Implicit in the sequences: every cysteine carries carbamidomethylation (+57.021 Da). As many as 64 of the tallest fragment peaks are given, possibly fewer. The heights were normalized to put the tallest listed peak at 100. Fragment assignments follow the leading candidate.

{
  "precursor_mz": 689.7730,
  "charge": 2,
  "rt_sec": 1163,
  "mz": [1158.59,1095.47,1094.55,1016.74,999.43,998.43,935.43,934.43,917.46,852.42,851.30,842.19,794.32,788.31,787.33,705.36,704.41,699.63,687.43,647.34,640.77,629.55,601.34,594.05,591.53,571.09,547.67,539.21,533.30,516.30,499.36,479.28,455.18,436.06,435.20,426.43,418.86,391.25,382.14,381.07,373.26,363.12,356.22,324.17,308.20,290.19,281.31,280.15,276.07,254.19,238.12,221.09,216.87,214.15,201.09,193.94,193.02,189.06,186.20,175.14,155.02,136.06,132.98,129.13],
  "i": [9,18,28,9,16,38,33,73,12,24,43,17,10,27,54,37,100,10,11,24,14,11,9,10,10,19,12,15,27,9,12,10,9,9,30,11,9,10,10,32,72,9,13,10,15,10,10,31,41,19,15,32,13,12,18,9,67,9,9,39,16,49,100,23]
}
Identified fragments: 175.14 [y1] | 276.07 [y2] | 373.26 [y3] | 533.30 [y4] | 647.34 [y5] | 324.17 [y5++] | 704.41 [y6] | 851.30 [y7] | 426.43 [y7++] | 998.43 [y8] | 1158.59 [y9] | 221.09 [b2] | 381.07 [b3] | 356.22 [y3-NH3] | 363.12 [b3-H2O] | 193.02 [a2] | 136.06 [Y immonium] | 382.14 [b3 M+1] | 705.36 [y6 M+1] | 852.42 [y7 M+1] | 999.43 [y8 M+1]
Peptide candidates: {"GYCFM(ox)GNCPTR": "99%"}
Molecular formula: C56H83N17O18S3 | Calculated monoisotopic mass: 1377.5264 Da | Precursor mass error: +3.6 ppm | Matched intensity: 47% | Cleavages seen: 9 of 10 | Order taken from the database: G1-Y2

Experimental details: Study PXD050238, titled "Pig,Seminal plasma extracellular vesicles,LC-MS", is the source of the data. Derived from Sus scrofa domesticus. Experimental condition: strain: Yorkshire; material: seminal plasma extracellular vesicles; extract: ultracentrifugation-isolated vesicles, urea lysis, FASP trypsin digest. Digest: trypsin. Acquisition: HCD on Orbitrap Fusion. Fragment tolerance: 0.5 m/z.